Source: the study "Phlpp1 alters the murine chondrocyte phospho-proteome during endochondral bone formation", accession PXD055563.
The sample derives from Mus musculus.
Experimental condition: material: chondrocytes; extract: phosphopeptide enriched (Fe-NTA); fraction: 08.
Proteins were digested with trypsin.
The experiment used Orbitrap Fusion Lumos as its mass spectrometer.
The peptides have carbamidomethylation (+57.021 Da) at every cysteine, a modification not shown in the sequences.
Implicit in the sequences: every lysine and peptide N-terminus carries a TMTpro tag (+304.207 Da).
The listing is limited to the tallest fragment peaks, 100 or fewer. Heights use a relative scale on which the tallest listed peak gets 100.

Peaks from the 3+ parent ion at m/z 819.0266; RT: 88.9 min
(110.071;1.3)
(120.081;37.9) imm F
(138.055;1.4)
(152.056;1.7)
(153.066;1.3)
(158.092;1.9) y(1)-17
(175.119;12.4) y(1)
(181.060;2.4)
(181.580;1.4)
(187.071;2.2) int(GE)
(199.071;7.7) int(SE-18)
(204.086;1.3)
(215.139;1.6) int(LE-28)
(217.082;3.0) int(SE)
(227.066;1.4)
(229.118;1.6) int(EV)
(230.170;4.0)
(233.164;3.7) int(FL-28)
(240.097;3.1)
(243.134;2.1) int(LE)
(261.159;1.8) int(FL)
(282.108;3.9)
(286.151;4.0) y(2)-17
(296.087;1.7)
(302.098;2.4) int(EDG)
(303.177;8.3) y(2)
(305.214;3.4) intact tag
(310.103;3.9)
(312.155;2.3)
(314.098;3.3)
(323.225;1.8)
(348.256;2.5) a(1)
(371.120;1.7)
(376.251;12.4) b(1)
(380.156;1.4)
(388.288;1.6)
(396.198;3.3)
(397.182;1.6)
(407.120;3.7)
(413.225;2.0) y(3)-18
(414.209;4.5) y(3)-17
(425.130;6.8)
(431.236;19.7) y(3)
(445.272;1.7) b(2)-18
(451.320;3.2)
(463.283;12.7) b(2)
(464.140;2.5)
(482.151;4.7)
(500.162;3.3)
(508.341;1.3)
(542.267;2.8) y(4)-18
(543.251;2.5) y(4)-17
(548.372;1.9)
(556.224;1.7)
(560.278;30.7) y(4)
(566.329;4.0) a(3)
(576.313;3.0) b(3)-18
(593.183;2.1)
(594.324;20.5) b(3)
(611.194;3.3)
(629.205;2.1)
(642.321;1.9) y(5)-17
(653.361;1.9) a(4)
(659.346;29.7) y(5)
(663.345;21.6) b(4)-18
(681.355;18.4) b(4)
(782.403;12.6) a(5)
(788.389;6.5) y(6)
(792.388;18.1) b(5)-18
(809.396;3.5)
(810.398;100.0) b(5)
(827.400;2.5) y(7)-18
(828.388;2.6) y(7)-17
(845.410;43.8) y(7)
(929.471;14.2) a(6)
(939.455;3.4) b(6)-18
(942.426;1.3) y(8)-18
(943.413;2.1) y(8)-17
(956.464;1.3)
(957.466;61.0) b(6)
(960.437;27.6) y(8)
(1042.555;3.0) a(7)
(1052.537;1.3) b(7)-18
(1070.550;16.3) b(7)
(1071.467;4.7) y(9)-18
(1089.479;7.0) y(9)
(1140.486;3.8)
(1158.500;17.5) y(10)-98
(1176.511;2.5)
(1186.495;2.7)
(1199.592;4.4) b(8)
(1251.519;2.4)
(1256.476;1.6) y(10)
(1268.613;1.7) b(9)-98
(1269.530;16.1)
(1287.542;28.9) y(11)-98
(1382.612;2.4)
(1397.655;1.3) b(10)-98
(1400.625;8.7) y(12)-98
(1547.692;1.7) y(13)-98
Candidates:
1. ASMSEFLES(ph)EDGEVEQQR [99%]
Modified residues: phosphorylation on S9
Explained intensity: 85%
Bond coverage: 17 of 17
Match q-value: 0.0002
Precursor neutral mass: 2454.058 Da